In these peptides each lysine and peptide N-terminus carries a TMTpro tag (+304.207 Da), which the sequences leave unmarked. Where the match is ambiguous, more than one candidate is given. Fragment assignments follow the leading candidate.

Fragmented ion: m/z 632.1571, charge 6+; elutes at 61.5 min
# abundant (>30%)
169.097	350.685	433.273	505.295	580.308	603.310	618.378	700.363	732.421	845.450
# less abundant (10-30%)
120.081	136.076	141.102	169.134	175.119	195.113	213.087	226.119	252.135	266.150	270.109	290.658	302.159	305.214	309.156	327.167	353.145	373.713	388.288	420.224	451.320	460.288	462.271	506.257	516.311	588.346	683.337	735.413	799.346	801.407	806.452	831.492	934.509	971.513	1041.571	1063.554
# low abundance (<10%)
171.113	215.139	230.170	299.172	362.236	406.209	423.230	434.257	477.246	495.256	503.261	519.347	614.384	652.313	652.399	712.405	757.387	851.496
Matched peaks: 175.119 y1 | 506.257 y4 | 603.310 y5 | 302.159 y5 2+ | 700.363 y6 | 350.685 y6 2+ | 801.407 y7 | 971.513 y9 | 362.236 b1 | 433.273 b2 | 580.308 b3 | 845.450 b6 | 1041.571 b8 | 683.337 y6-NH3 | 516.311 b3-CH4SO | 226.119 int. PAG | 252.135 int. PPG | 266.150 int. PPA | 270.109 int. PDG | 327.167 int. PAGT | 420.224 int. PAPPG | 462.271 int. PPAPV | 495.256 int. PAGTPA | 305.214 cleaved tag
Candidate: GAM[+15.9949]PPAPVPAGTPAPPGPATMM[+15.9949]PDGTLGLTPPTTER 0.45; GAM[+15.9949]PPAPVPAGTPAPPGPATM[+15.9949]MPDGTLGLTPPTTER 0.40
Localization is not certain.
Protein: Non-POU domain-containing octamer-binding protein (NONO, Q15233); Residues: 399-434; Observed mass: 3786.899 Da

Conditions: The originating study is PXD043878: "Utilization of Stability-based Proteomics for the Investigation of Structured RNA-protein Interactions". Species of origin: Homo sapiens. Conditions of this sample: strain: LNCaP; material: nuclear lysate. Peptides were produced with trypsin as the protease. Instrument and fragmentation method: Orbitrap Exploris 480, HCD.